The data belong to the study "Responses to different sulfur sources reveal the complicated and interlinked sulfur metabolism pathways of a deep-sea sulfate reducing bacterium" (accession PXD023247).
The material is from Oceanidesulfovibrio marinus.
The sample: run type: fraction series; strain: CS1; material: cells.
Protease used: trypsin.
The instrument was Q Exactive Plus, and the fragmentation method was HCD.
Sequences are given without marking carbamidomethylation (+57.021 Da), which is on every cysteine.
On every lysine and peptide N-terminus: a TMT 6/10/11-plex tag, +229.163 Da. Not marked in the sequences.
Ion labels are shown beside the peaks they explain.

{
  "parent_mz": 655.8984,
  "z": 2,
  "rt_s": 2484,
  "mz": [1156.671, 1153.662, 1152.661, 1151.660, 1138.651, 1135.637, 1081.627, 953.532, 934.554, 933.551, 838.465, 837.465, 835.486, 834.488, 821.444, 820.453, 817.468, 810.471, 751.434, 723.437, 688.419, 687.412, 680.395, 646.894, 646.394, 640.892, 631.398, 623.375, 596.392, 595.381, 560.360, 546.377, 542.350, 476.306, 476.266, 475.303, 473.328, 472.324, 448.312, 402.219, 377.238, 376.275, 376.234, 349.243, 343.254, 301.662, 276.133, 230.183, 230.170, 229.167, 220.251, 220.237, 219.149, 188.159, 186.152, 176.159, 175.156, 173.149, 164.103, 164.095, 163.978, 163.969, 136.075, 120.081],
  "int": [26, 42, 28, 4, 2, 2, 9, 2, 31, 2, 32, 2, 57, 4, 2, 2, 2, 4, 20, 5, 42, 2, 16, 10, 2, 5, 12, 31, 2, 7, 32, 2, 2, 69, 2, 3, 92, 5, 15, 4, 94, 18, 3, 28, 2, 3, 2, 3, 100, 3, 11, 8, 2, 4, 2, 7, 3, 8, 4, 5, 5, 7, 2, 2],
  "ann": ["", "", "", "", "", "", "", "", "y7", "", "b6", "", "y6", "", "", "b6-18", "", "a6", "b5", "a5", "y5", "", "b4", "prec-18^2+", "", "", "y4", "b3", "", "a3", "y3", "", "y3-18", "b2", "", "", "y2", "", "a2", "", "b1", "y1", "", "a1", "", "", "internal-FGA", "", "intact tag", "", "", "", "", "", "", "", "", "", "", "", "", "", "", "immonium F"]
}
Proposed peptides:
- FVFGASPK: very high
PTMs: only the fixed ones
Explained intensity: 75%
Bond coverage: 7 of 7
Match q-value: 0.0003
Neutral mass: 1309.782 Da
Residues the ladder does not order: none